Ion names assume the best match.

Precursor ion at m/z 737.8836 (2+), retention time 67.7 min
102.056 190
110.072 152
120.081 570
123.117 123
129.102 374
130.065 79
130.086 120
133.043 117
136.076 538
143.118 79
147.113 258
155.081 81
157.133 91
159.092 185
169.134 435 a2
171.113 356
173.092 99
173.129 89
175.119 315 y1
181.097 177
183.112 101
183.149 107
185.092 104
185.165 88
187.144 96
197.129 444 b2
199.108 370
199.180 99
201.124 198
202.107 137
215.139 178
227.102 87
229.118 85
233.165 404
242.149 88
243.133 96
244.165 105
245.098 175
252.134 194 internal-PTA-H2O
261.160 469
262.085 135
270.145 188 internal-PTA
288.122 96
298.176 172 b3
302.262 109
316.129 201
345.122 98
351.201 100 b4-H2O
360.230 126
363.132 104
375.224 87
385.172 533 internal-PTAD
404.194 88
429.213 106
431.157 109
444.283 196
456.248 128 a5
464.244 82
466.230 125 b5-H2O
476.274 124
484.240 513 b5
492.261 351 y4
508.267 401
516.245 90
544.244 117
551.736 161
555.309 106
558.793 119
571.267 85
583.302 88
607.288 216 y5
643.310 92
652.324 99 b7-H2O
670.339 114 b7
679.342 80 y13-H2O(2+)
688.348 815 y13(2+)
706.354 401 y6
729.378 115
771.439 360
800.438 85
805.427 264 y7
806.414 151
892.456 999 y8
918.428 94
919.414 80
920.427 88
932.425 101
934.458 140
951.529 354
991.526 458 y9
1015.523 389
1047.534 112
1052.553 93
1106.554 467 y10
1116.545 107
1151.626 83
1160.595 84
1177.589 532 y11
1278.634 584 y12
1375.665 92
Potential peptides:
* VPTADVSVVDLTCR: very strong
Mods: none
Chemical formula: C62H107N17O22S
Monoisotopic mass: 1473.7497 Da
Mass error: +2.0 ppm
Share of listed intensity explained: 41%
Bond coverage: 11 of 13
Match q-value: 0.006
Order not fixed by the main ion series: L11-C13

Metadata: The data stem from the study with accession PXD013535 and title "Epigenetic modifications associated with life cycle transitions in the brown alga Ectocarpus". In terms of species, the sample is from Ectocarpus siliculosus. The sample: strain: Ec32; material: histones from isolated nuclei; extract: acid-extracted histones, SDS-PAGE gel band, protease digest. Protein digestion was performed with trypsin. Fragmentation was carried out by HCD, with Q Exactive HF-X as the instrument.